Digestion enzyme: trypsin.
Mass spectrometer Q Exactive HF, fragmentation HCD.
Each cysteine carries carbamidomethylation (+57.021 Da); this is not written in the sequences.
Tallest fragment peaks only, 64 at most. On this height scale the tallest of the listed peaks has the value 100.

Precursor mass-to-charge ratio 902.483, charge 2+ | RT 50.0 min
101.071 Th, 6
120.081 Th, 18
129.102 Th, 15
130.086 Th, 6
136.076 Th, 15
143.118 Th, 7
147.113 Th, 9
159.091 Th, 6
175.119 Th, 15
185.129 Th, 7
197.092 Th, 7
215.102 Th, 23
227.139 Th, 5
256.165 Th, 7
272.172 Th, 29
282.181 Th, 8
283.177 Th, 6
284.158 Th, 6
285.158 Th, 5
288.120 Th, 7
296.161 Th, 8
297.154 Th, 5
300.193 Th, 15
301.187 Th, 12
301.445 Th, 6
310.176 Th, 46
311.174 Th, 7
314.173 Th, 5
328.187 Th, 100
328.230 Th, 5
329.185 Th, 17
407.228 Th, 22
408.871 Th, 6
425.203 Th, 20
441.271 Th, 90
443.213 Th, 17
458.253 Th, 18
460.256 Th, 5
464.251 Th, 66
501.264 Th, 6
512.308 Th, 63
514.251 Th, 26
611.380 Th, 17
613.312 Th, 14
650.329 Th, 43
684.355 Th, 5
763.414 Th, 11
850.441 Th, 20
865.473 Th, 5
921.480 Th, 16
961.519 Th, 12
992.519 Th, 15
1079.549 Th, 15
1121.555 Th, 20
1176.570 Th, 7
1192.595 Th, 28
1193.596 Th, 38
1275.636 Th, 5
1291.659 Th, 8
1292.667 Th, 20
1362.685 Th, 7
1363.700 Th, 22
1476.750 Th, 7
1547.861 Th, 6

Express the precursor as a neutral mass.
Multiplying (m/z − 1.00728) by 2 gives a neutral mass of 1802.951 Da.

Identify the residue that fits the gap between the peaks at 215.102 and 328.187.
A gap of 113.085 fits leucine or isoleucine (L/I), residue mass 113.084.

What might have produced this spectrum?
[Acetyl]-ATLLAVNSAASLWGPYK
Conf.: secure

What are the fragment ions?
129.102 -> y1-H2O; 130.086 -> y1-NH3; 136.076 -> Y immonium; 147.113 -> y1; 159.091 -> W immonium; 185.129 -> int. LA; 197.092 -> b2-H2O; 215.102 -> b2; 285.158 -> int. AVN; 300.193 -> a3; 310.176 -> y2; 328.187 -> b3; 407.228 -> y3; 441.271 -> b4; 464.251 -> y4; 512.308 -> b5; 611.380 -> b6; 650.329 -> y5; 763.414 -> y6; 850.441 -> y7; 865.473 -> b9-H2O; 921.480 -> y8; 992.519 -> y9; 1079.549 -> y10; 1176.570 -> y11-NH3; 1193.596 -> y11; 1275.636 -> y12-NH3; 1292.667 -> y12; 1363.700 -> y13